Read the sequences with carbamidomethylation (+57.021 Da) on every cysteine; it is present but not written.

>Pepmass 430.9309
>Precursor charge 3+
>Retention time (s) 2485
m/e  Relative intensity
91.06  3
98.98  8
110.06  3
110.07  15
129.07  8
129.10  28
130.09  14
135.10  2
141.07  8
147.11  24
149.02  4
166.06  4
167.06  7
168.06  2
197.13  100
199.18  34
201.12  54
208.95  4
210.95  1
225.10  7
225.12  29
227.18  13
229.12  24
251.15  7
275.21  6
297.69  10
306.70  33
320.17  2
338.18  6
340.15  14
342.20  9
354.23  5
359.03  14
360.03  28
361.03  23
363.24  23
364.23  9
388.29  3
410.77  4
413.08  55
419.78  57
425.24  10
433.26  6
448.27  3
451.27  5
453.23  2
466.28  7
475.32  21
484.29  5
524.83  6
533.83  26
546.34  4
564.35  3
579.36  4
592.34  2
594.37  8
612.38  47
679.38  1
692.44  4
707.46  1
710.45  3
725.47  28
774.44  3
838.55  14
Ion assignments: [(147.11, "y1"), (275.21, "y2"), (388.29, "y3"), (475.32, "y4"), (612.38, "y5"), (306.70, "y5++"), (725.47, "y6"), (363.24, "y6++"), (838.55, "y7"), (419.78, "y7++"), (533.83, "y9++"), (225.12, "b2"), (340.15, "b3"), (453.23, "b4"), (129.10, "y1-H2O"), (130.09, "y1-NH3"), (594.37, "y5-H2O"), (297.69, "y5-H2O++"), (707.46, "y6-H2O"), (354.23, "y6-H2O++"), (410.77, "y7-H2O++"), (524.83, "y9-H2O++"), (197.13, "a2"), (425.24, "a4"), (199.18, "II-CO internal"), (201.12, "SL internal"), (225.10, "HS internal"), (227.18, "II internal"), (229.12, "LD internal"), (251.15, "IH internal"), (320.17, "IHS-H2O internal"), (338.18, "IHS internal"), (342.20, "LDI internal"), (364.23, "IIH internal"), (451.27, "IIHS internal"), (466.28, "HSLK internal"), (110.07, "immonium H")]
Call: (pyro)-QLDIIIHSLKK (confidence 99%)
Mods: cyclisation to pyroglutamate on the N-terminus | Molecular formula: C60H103N15O16 | Intensity explained: 77% | Backbone bonds with an ion: 9 of 10 | From protein: X-ray repair cross-complementing protein 5 (XRCC5, P13010) | Position in protein: 146-156 | Species: Homo sapiens

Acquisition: The specimen is from Homo sapiens. Sample details: run type: fraction series; strain: Hep3B; material: cells; health: hepatocellular carcinoma; method: Q Exactive, data-dependent LC-MS/MS; fraction: fraction 19. Acquired with HCD fragmentation.